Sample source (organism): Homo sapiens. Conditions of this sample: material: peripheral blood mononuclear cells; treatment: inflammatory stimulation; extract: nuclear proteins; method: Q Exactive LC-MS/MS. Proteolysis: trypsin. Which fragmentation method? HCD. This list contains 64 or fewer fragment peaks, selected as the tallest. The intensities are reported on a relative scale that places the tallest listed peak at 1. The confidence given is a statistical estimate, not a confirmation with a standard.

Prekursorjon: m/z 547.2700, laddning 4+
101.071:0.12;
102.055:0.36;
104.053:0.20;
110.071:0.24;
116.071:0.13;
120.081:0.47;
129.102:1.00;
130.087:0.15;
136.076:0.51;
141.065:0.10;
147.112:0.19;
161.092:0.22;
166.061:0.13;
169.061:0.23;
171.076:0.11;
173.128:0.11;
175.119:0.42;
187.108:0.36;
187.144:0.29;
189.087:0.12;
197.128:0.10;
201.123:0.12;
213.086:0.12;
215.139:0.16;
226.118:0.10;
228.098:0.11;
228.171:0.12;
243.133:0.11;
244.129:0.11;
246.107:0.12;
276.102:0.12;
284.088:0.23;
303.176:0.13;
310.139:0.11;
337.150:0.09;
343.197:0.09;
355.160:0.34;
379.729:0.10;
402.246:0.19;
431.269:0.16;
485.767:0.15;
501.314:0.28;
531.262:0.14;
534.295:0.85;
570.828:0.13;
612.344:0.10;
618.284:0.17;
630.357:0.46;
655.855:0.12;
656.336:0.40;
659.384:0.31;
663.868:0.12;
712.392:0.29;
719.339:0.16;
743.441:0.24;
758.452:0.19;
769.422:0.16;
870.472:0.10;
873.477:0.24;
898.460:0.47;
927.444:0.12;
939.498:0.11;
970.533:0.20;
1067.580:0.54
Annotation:
- y(1), 147.11
- y(3), 431.27
- y(5), 659.38
- y(6), 758.45
- y(6)^2, 379.73
- y(7), 873.48
- y(8), 970.53
- y(8)^2, 485.77
- y(9), 1067.58
- y(9)^2, 534.30
- y(11)^2, 655.86
- y(1)-H2O, 129.10
- y(1)-NH3, 130.09
- b(2)-H2O, 169.06
- b(3)-H2O, 284.09
- a(1), 102.06
- internal TSG-H2O, 228.10
- internal TSG, 246.11
- internal SGM, 276.10
- internal DPP, 310.14
- internal VKD, 343.20
- imm(Q), 101.07
- imm(M), 104.05
Candidates:
1. EGDVTSGMVKDPPDVLDRQK - 90%
Chemical formula: C91H152N26O34S
Calculated mass: 2185.0685 Da
Intensity explained: 41%
Cleavages seen: 8 of 19
From protein: Zinc finger RNA-binding protein (ZFR, Q96KR1)